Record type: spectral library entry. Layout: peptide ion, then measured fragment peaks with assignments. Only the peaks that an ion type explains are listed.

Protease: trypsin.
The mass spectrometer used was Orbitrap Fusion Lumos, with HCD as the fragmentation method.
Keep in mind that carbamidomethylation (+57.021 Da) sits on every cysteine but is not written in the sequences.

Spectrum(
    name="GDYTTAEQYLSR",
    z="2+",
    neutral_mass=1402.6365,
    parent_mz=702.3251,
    ms2={136.076: (100.0, "imm(Y)"), 155.082: (4.5, "internal-TA-H2O"), 173.093: (4.5, "internal-TA"), 173.129: (38.4, "internal-LS-CO"), 175.120: (20.1, "y1"), 183.113: (4.4, "internal-LS-H2O"), 201.124: (20.5, "internal-LS"), 237.124: (8.5, "internal-YT-CO"), 247.108: (4.9, "internal-YT-H2O"), 262.152: (14.9, "y2"), 265.119: (7.7, "internal-YT"), 336.121: (6.3, "b3"), 375.236: (7.6, "y3"), 419.158: (8.7, "b4-H2O"), 437.168: (7.8, "b4"), 520.206: (5.1, "b5-H2O"), 538.301: (11.8, "y4"), 666.359: (19.1, "y5"), 795.402: (42.4, "y6"), 866.438: (42.7, "y7"), 967.486: (44.9, "y8"), 1068.534: (18.4, "y9")}
)
Reliability: 0.99

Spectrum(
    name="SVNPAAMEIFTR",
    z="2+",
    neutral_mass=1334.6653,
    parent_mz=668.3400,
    ms2={102.055: (5.4, "imm(E)"), 120.081: (39.5, "imm(F)"), 159.113: (100.0, "a2"), 169.098: (15.9, "b2-H2O"), 175.120: (18.1, "y1"), 184.109: (6.0, "internal-NP-CO"), 187.108: (39.7, "b2"), 212.104: (21.0, "internal-NP"), 214.119: (6.0, "internal-VN"), 240.135: (17.2, "internal-PAA"), 249.125: (6.3, "internal-FT"), 276.168: (7.3, "y2"), 283.142: (13.0, "b3-H2O"), 301.152: (18.6, "b3"), 354.179: (7.7, "internal-NPAA"), 423.237: (12.8, "y3"), 518.271: (28.1, "y9++"), 536.322: (19.0, "y4"), 665.364: (27.0, "y5"), 796.405: (37.9, "y6"), 867.442: (54.8, "y7"), 938.479: (26.0, "y8"), 1035.532: (80.1, "y9"), 1149.575: (14.8, "y10")}
)
Reliability: 0.99

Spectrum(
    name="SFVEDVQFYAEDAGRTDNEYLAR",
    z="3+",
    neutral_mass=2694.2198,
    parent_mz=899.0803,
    ms2={120.081: (13.0, "imm(F)"), 136.076: (13.4, "imm(Y)"), 157.134: (7.5, "internal-LA-CO"), 175.119: (11.0, "y1"), 185.129: (11.6, "internal-LA"), 201.124: (8.0, "internal-VE-CO"), 207.113: (100.0, "a2"), 229.119: (12.6, "internal-VE"), 235.108: (67.8, "b2"), 316.169: (7.8, "b3-H2O"), 334.177: (26.4, "b3"), 343.163: (5.5, "internal-DVQ"), 344.146: (20.4, "internal-VED"), 445.212: (10.1, "b4-H2O"), 463.220: (7.1, "b4"), 560.239: (10.7, "b5-H2O"), 578.247: (15.0, "b5"), 633.317: (13.5, "y11++"), 677.316: (7.3, "b6"), 690.831: (5.6, "y12++"), 765.391: (8.3, "y6"), 790.870: (17.8, "y14++"), 872.402: (36.2, "y15++"), 945.936: (47.2, "y16++"), 1000.961: (5.9, "y17-H2O++"), 1001.456: (15.8, "y17-NH3++"), 1009.966: (74.5, "y17++"), 1059.500: (35.6, "y18++"), 1117.013: (66.4, "y19++"), 1172.530: (6.7, "y20-H2O++"), 1173.027: (13.4, "y20-NH3++"), 1181.535: (75.0, "y20++"), 1231.069: (45.3, "y21++")}
)
Reliability: 0.99

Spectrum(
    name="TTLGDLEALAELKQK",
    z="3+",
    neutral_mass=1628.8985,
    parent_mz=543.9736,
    ms2={102.055: (6.2, "imm(E)"), 129.103: (22.4, "y1-H2O"), 130.087: (47.4, "y1-NH3"), 147.113: (13.0, "y1"), 175.108: (62.2, "a2"), 185.093: (21.7, "b2-H2O"), 203.103: (49.7, "b2"), 258.146: (6.5, "y2-NH3"), 286.141: (22.4, "internal-LGD"), 298.177: (13.3, "b3-H2O"), 371.231: (8.4, "internal-ELK"), 571.845: (15.0, "y10++"), 629.358: (10.2, "y11++"), 657.870: (65.3, "y12++"), 714.412: (100.0, "y13++"), 764.936: (12.1, "y14++"), 1029.598: (12.8, "y9")}
)
Reliability: 0.99